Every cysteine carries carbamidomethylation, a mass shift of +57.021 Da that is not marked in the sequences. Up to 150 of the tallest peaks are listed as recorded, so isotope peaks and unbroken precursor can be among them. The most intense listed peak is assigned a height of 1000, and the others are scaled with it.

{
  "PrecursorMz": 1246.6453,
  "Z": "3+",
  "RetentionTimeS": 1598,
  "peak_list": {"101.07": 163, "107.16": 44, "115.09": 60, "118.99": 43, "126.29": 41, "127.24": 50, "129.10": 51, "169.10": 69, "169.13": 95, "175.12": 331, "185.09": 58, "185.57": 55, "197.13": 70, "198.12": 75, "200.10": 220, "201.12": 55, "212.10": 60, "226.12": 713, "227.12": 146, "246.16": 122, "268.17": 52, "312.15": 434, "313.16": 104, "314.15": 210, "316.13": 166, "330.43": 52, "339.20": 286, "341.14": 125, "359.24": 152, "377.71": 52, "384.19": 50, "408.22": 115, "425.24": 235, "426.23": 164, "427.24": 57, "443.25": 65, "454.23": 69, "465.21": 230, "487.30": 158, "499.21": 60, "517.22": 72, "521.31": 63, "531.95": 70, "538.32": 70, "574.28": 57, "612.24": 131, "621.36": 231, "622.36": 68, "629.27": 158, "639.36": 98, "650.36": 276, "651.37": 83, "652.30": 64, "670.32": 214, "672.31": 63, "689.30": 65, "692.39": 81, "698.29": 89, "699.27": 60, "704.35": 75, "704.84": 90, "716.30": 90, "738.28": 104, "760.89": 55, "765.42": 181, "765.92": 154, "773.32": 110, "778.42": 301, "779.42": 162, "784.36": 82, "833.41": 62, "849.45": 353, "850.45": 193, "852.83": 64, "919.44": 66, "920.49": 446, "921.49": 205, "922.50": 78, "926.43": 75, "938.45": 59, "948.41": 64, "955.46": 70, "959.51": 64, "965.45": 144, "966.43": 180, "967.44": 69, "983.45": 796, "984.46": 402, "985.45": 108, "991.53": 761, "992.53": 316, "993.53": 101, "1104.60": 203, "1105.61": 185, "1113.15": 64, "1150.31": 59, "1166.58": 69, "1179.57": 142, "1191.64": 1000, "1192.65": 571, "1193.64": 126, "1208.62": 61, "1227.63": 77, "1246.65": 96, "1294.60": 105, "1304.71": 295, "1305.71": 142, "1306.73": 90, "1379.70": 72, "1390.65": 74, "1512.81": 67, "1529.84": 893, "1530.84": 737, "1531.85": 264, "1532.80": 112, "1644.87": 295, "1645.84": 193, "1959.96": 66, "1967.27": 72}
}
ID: QANPAM[Oxidation]SGPIPVDLLTASGSGLDPQISIAAAQYQLAR
Assignment confidence: near certain, 99%
Modifications: oxidation on M6
Error: +1.2 ppm
Bond coverage: 22 of 36
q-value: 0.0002
Neutral mass: 3736.914 Da
Order not shown by the fragments: Q1-A2, P4-M6, P9-I10, P11-V12, L14-L22, P24-Q25
Fragment matches: 101.07: a1, 169.10: internal-PA, 169.13: internal-PV-CO, 175.12: y1, 197.13: internal-PV, 198.12: internal-PQ-CO, 200.10: b2, 201.12: internal-IS, 212.10: internal-NP, 226.12: internal-PQ, 227.12: internal-PQ iso1, 246.16: y2, 268.17: internal-GPI, 312.15: internal-PVD, 313.16: internal-PVD iso1, 314.15: b3, 316.13: internal-PAM[Oxidation], 339.20: internal-PQI, 341.14: internal-DPQ, 359.24: y3, 425.24: y7^2, 426.23: internal-PQIS, 443.25: internal-DLLT, 465.21: b5-NH3, 487.30: y4, 538.32: internal-PVDLL, 612.24: b6-NH3, 629.27: b6, 639.36: internal-PVDLLT, 650.36: y5, 651.37: y5 iso1, 652.30: b7-CH4SO, 698.29: b7-H2O, 699.27: b7-NH3, 716.30: b7, 765.42: y14^2, 765.92: y14^2 iso1, 773.32: b8, 778.42: y6, 779.42: y6 iso1, 849.45: y7, 850.45: y7 iso1, 920.49: y8, 921.49: y8 iso1, 922.50: y8 iso2, 955.46: a10, 965.45: b10-H2O, 966.43: b10-NH3, 967.44: b10-NH3 iso1, 983.45: b10, 984.46: b10 iso1, 991.53: y9, 992.53: y9 iso1, 993.53: y9 iso2, 1104.60: y10, 1105.61: y10 iso1, 1179.57: b12, 1191.64: y11, 1192.65: y11 iso1, 1294.60: b13, 1304.71: y12, 1305.71: y12 iso1, 1390.65: b14-NH3, 1512.81: y14-NH3, 1529.84: y14, 1530.84: y14 iso1, 1531.85: y14 iso2, 1644.87: y15

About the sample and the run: Digestion was done with trypsin. Mass spectrometer Q Exactive HF, fragmentation HCD.